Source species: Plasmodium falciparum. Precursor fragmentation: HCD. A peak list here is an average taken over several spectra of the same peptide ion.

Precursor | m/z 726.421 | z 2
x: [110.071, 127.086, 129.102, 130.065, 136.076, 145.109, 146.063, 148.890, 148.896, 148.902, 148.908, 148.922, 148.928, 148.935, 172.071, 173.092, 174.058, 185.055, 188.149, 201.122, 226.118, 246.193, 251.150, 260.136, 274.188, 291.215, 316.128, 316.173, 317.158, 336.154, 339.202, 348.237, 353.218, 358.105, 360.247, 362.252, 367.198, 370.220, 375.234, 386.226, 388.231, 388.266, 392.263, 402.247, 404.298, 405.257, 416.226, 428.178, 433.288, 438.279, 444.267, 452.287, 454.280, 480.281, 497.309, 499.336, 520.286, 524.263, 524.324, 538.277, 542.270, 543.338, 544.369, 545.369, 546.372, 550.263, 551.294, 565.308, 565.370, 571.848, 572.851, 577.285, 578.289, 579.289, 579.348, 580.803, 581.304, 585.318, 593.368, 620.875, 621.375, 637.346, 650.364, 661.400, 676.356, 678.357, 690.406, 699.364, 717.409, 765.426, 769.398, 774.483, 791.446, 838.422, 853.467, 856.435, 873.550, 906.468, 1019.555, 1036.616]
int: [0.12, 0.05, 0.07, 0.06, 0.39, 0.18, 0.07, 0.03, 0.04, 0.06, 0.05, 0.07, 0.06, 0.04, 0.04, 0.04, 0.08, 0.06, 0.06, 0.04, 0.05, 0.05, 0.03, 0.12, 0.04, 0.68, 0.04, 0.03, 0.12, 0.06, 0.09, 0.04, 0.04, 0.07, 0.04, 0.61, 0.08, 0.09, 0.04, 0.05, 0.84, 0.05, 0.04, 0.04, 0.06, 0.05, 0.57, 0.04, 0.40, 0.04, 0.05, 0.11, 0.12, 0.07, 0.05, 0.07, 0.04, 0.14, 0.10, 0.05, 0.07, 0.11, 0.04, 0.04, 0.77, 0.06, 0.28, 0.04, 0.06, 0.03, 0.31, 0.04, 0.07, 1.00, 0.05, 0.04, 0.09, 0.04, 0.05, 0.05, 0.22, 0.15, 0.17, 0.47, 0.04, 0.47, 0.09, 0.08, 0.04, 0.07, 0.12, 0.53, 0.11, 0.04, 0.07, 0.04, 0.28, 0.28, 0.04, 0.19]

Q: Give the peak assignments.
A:
- 136.076: Y immonium
- 145.109: intact tag
- 260.136: b1
- 274.188: y1-NH3
- 291.215: y1
- 317.158: b2
- 362.252: y2
- 388.231: a3
- 416.226: b3
- 433.288: y3
- 546.372: y4
- 551.294: a4
- 579.289: b4
- 650.364: a5
- 661.400: y5
- 678.357: b5
- 717.409: prec-H2O++
- 774.483: y6
- 791.446: b6
- 873.550: y7
- 906.468: b7
- 1019.555: b8
- 1036.616: y8

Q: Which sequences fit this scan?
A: (+144.10)-DGVYVLDLAAK(+144.10)
Conf.: 99%

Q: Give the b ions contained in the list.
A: b1, b2, b3, b4, b5, b6, b7 and b8.

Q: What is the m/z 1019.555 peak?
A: The ion observed at m/z 1019.555 is b8. It represents the first 8 residues (DGVYVLDL), charge 1+.